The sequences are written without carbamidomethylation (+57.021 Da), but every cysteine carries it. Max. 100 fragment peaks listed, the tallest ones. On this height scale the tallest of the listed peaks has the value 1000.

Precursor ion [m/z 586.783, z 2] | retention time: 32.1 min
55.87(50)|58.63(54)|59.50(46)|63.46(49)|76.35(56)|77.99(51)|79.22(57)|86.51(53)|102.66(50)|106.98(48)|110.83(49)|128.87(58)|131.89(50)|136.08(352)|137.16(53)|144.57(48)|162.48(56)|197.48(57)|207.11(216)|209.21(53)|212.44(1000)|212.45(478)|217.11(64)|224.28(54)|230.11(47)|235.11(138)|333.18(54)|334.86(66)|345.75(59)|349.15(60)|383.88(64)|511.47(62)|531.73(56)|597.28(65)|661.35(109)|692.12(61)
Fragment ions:
mz,ion
661.35,y6+
235.11,b2+ +YA
349.15,b3+ +N
207.11,a2+
136.08,immonium Y
Putative peptide: YANYVQASEK, very likely
Modifications: none
Molecular formula: C52H77N13O18
Calculated monoisotopic mass: 1171.5510 Da
Share of listed intensity explained: 22%
From protein: Heat shock 70kDa protein 4 (CNAG_06208, J9W2T4)
Taxon: Cryptococcus neoformans
Observed mass: 1171.551 Da

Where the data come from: The biological material was derived from Cryptococcus neoformans VNI. Sample conditions: strain: clinical isolate 2807 (VNI); material: cytoplasmic protein extract of yeast cells; medium: minimal medium. Enzyme: trypsin. Data were collected on Q Exactive HF.